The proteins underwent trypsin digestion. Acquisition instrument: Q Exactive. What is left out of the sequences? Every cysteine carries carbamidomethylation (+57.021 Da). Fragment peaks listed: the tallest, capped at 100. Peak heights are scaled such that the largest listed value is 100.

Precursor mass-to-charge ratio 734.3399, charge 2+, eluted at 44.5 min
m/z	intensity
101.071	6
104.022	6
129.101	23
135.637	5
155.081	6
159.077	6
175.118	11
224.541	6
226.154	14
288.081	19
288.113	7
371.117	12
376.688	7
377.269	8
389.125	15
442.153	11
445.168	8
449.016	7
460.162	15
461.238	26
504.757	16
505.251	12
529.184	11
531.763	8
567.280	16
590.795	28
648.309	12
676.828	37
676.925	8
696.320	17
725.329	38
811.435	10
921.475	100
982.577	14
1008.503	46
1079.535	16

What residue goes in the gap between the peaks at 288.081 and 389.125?
The residue mass of threonine (T) is 101.048, which matches the gap of 101.044.

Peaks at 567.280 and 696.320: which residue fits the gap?
The match is glutamate (E): gap 129.040, residue mass 129.043.

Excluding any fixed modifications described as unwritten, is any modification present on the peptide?
Affirmative: deamidation on N1.

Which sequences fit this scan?
* N[+0.9840]GDTASPKEYTAGR | 0.99

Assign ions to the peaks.
921.475 y8
1008.503 y9
725.329 p-H2O++
676.828 y13++
590.795 y11++
461.238 y8++
288.081 b3
696.320 y6
504.757 y9++
567.280 y5
1079.535 y10
389.125 b4
460.162 b5
226.154 internal-PK
648.309 y12++
371.117 b4-H2O
529.184 b6-H2O
442.153 b5-H2O
175.118 y1
531.763 y10-NH3++
159.077 internal-AS

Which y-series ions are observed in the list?
y1, y5, y6, y8, y9, y10, y11, y12 and y13.

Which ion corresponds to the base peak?
m/z 921.475 = y8; the last 8 residues (PKEYTAGR), charge 1+.

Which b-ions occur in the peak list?
b3, b4 and b5.